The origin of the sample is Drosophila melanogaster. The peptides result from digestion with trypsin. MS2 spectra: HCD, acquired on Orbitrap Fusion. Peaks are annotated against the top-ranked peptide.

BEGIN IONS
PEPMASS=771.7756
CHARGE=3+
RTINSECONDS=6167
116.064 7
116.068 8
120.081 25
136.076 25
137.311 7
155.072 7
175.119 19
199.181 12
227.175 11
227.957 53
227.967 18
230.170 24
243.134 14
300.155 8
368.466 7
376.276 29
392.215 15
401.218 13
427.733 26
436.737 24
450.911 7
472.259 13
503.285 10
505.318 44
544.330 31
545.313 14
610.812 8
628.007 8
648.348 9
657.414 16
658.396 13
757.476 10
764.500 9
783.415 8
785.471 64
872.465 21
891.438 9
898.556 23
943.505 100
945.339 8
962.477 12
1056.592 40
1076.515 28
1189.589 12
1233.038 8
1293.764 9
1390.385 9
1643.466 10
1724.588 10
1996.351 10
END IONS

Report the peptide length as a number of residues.
19 residues long.

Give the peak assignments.
y1 175.119
y5 648.348
y7 891.438
y8 962.477
y9 1076.515
y10 1189.589
b4 544.330
b5 657.414
b6 785.471
b7 898.556
a6 757.476
intact tag 230.170

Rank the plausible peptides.
[+229.1629]-GLGSLQLLLLNANEISC[+57.0215]IR
Assignment confidence: 0.99

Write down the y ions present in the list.
y1, y5, y7, y8, y9 and y10.